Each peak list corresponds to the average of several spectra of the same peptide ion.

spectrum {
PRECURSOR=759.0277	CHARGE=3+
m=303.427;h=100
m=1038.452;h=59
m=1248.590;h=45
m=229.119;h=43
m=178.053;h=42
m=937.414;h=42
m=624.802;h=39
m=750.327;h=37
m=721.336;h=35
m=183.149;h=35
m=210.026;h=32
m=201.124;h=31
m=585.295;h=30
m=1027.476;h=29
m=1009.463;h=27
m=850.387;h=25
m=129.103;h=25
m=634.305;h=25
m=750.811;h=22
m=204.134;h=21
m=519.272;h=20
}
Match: VENKNPGNSSPITSESN[Deamidated]TVDGK
P(correct): 0.90
Modified residues: deamidation on N17
Formula: C92H151N27O40
Bond coverage: 10 of 21
Protein's organism: Escherichia coli
Assigned peaks:
  129.103 y1-H2O
  201.124 a2
  204.134 y2
  229.119 b2
  519.272 y5
  585.295 b5
  624.802 y12++
  634.305 y6
  721.336 y7
  850.387 y8
  937.414 y9
  1009.463 b10-H2O
  1027.476 b10
  1038.452 y10
  1248.590 y12

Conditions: Species of origin: Escherichia coli. Fragmented using HCD.